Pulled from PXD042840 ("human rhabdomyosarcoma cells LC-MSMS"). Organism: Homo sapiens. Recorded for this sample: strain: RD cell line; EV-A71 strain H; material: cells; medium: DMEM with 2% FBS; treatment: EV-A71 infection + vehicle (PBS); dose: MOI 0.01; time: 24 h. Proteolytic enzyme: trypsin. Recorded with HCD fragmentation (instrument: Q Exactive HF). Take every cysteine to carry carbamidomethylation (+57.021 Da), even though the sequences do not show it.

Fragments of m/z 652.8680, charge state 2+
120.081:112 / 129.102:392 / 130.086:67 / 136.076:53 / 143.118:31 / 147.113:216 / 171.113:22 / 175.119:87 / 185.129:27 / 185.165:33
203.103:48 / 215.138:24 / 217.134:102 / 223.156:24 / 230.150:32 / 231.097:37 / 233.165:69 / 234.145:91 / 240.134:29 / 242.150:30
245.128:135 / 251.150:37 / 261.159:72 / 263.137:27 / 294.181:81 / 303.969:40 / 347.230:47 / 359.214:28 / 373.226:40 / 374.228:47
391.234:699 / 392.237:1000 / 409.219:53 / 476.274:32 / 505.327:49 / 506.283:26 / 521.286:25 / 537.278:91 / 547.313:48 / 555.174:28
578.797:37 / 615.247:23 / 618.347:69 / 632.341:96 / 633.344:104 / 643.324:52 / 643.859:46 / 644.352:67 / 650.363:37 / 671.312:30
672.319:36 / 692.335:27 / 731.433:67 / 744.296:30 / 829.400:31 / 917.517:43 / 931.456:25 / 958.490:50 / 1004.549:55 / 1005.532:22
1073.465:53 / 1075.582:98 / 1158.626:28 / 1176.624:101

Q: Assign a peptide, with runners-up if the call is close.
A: KTASWLAAELSK [almost certain, 99%]

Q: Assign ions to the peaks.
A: 129.102 is y1-H2O | 130.086 is y1-NH3 | 147.113 is y1 | 230.150 is b2 | 234.145 is y2 | 347.230 is y3 | 476.274 is y4 | 547.313 is y5 | 618.347 is y6 | 643.859 is parent-H2O 2+ | 644.352 is parent-NH3 2+ | 731.433 is y7 | 917.517 is y8 | 958.490 is b9 | 1004.549 is y9 | 1075.582 is y10 | 1158.626 is b11 | 1176.624 is y11